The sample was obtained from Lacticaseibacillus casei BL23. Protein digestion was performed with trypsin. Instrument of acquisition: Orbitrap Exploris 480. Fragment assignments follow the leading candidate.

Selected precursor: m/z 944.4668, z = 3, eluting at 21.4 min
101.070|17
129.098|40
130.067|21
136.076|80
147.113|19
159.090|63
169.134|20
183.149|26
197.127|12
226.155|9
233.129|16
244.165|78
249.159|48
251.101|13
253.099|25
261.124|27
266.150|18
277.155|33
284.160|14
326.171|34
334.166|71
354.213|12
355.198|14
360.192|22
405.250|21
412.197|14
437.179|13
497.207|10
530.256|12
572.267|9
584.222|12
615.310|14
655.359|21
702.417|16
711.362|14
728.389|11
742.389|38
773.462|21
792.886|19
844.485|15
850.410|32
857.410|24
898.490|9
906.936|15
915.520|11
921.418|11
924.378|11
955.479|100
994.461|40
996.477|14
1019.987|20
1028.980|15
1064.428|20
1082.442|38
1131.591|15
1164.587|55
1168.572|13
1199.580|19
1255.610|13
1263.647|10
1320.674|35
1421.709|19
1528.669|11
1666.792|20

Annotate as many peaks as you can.
955.479 y17²⁺; 136.076 imm. Y; 244.165 y2; 159.090 imm. W; 1164.587 y10; 994.461 y8; 742.389 y6; 1320.674 y12; 326.171 int PID; 850.410 y15²⁺; 857.410 y7; 655.359 y5; 169.134 int PV-CO; 792.886 y14²⁺; 1421.709 y13; 147.113 y1; 266.150 int SPV-H2O; 101.070 imm. Q; 906.936 y16²⁺; 711.362 y13²⁺; 284.160 int SPV; 355.198 b4; 412.197 int PWQ; 437.179 int SYW; 251.101 int SY; 197.127 int PV; 354.213 y3-H2O; 1263.647 y11; 226.155 y2-H2O

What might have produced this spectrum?
  ASPVSYWMPIDYTGVGLHDSPWQPK - strong, 90%

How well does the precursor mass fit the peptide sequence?
Theoretical m/z 944.4548; mass error +12.7 ppm.

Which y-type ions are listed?
y1, y2, y5, y6, y7, y8, y10, y11, y12, y13, y14, y15, y16 and y17.

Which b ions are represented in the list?
b4.

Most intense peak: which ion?
m/z 955.479 is labelled y17²⁺, which refers to the last 17 residues (PIDYTGVGLHDSPWQPK), charge 2+.